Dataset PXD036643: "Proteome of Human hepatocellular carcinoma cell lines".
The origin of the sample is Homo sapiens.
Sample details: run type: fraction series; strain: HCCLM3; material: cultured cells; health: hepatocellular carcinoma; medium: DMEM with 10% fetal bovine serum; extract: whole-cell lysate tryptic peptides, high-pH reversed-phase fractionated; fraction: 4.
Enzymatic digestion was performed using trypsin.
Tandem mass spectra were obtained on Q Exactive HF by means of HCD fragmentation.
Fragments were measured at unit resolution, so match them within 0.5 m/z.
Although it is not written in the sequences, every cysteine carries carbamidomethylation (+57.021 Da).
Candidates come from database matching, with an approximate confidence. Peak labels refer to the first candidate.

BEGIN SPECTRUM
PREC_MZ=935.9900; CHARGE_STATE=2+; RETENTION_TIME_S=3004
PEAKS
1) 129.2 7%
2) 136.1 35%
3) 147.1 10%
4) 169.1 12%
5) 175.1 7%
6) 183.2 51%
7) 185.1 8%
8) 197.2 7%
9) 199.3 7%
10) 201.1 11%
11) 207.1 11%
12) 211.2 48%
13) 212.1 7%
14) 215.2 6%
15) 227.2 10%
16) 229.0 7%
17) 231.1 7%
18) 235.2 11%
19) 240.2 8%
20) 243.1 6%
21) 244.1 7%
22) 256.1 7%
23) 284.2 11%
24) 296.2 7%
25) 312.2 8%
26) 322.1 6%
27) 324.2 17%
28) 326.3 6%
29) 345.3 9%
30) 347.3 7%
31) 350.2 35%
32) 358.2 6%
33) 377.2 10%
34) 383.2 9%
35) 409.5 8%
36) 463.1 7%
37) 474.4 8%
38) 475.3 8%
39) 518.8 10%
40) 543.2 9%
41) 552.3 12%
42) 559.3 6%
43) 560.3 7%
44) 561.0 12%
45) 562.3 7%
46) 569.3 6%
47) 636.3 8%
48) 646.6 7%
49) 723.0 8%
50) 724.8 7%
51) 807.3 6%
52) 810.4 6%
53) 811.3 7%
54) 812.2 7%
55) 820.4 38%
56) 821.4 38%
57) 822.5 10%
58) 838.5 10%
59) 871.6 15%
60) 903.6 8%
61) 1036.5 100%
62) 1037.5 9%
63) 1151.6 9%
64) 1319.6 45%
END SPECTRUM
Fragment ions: [(175.1, "y1"), (838.5, "y8"), (1036.5, "y10"), (518.8, "y10^2+"), (1151.6, "y11"), (1319.6, "y13"), (211.2, "b2"), (324.2, "b3"), (552.3, "b5"), (229.0, "y2-NH3"), (820.4, "y8-H2O"), (183.2, "a2"), (296.2, "a3"), (807.3, "a8"), (1037.5, "y10 iso1")]
Putative IDs:
  PIILDPADPTGNLGHNAR: very likely, 85%
  none of these: long shot, 15%
PTMs: none
Calculated mass: 1869.9697 Da
Explained intensity: 44%
Bond coverage: 7 of 17
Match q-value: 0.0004
Taxon: Homo sapiens
Stretches of unproven order: P1-I2, L4-D5, P6-A7, P9-T10, G11-A17